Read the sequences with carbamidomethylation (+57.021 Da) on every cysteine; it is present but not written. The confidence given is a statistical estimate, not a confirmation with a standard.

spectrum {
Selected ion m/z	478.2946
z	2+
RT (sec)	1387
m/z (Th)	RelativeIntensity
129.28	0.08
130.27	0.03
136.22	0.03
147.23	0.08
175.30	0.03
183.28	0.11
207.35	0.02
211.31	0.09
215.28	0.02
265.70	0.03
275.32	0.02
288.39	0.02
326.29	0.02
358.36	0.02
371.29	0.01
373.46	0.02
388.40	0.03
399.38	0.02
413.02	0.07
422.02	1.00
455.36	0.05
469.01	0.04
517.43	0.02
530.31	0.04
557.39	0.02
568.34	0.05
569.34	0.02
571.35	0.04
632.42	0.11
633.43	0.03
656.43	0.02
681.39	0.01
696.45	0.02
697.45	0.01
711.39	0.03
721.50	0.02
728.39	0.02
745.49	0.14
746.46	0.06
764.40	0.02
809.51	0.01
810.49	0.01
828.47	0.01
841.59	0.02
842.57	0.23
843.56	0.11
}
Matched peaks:
- y1, 147.23
- y2, 275.32
- y3, 388.40
- y4, 517.43
- y5, 632.42
- y6, 745.49
- y6²⁺, 373.46
- y7, 842.57
- y7²⁺, 422.02
- b2, 211.31
- b5, 568.34
- b7, 809.51
- y1-H2O, 129.28
- a2, 183.28
- b5+i, 569.34
- y5+i, 633.43
- y6+i, 746.46
- y7+i, 843.56
Candidates:
1. IPIDEIKK: 99%
PTMs: none
Molecular formula: C44H78N10O13
Error: -0.4 ppm
Intensity explained: 76%
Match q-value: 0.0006
Precursor neutral mass: 954.575 Da

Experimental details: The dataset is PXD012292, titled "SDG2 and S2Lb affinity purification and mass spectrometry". The sample under study is from Arabidopsis thaliana. Experimental condition: material: seedlings; time: 10 days old. Protease for the digest: trypsin. The instrument in this experiment was Orbitrap Fusion. Fragment masses are of low resolution, good to about 0.5 m/z.